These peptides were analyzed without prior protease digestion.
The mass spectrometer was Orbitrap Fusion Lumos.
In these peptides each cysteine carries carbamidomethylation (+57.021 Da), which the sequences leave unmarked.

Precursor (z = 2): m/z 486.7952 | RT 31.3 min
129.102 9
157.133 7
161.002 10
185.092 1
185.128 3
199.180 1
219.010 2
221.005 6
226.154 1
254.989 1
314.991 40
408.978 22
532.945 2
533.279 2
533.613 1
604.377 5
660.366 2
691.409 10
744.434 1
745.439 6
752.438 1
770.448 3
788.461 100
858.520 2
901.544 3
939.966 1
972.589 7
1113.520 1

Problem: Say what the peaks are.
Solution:
| m/z | ion |
|---|---|
| 604.377 | y5 |
| 691.409 | y6 |
| 788.461 | y7 |
| 901.544 | y8 |
| 185.128 | b2 |
| 129.102 | y1-H2O |
| 770.448 | y7-H2O |
| 157.133 | a2 |
| 972.589 | parent |
| 185.092 | PS internal |

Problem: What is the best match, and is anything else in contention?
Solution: ALPSSIRTK (0.99)

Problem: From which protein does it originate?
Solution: Polymerase delta-interacting protein 3 (POLDIP3, Q9BY77), residues 240 to 248.

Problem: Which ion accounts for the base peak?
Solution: The peak at m/z 788.461 comes from y7, that is, the last 7 residues (PSSIRTK), charge 1+.

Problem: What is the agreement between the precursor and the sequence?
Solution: Theory gives m/z 486.7955; the error is then -0.5 ppm.